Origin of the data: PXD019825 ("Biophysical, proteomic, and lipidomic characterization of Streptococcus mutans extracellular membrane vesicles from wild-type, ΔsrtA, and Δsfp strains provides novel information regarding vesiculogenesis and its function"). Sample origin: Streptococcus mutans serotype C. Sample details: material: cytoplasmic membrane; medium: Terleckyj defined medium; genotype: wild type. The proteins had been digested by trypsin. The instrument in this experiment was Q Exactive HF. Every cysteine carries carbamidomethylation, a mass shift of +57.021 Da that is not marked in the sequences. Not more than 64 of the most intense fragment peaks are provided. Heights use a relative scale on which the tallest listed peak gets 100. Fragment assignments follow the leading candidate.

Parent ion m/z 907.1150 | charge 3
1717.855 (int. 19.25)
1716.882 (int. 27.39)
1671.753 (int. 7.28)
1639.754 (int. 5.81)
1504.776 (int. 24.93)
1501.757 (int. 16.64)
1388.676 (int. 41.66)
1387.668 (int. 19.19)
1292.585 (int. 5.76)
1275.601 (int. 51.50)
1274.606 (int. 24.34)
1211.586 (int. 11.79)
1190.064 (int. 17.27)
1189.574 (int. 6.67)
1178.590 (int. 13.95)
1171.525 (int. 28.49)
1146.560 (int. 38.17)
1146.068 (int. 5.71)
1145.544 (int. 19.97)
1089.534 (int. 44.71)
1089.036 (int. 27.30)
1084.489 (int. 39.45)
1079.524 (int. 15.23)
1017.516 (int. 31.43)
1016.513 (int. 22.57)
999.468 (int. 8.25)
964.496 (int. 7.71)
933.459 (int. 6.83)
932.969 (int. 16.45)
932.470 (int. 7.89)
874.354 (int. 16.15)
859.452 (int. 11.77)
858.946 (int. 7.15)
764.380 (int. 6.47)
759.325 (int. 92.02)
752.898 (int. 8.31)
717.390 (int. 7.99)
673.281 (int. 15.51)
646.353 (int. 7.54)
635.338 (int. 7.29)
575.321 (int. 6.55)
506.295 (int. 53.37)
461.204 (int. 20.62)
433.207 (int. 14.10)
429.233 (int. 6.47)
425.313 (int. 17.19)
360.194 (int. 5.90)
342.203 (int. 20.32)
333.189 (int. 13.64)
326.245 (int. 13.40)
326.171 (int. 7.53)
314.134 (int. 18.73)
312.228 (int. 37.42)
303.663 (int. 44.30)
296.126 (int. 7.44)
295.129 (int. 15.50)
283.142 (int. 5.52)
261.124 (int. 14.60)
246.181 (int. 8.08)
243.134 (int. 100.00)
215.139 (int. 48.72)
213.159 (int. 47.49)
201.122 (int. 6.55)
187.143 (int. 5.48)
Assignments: 246.181 [y2 +VK], 506.295 [y4 +PY], 635.338 [y5 +E], 764.380 [y6 +E], 964.496 [y8 +SI], 1079.524 [y9 +D], 1178.590 [y10 +V], 1504.776 [y13 +PTK], 752.898 [y13^2+], 1716.882 [y15 +PD], 858.946 [y15^2+], 932.470 [y16^2+ +F], 1089.036 [y19^2+ +PSE], 1146.068 [y20^2+ +N], 1189.574 [y21^2+ +S], 243.134 [b2 +LE], 342.203 [b3 +V], 429.233 [b4 +S], 859.452 [y7-H2O], 215.139 [a2], 296.126 [internal-PSE-H2O], 314.134 [internal-PSE], 360.194 [internal-PYV], 461.204 [internal-PSEF], 673.281 [internal-PSEFPD], 932.969 [y16^2+ isotope], 1089.534 [y19^2+ isotope]
What it could be: {"LEVSNPSEFPDPTKVDSIEEPYVK": 0.99}
Modifications: none | Calculated mass: 2718.3276 Da | Intensity explained: 41% | Order not fixed by the main ion series: L1-E2, P6-E8, P10-D11, P12-K14, S17-I18, P21-Y22, V23-K24
Probably mixed in: VLVILEEGNQAAELSAR, charge 2, m/z 906.50; its peaks: 213.159 [b2], 312.228 [b3], 333.189 [y3], 425.313 [b4], 646.353 [y6], 717.390 [y7], 1016.513 [y10]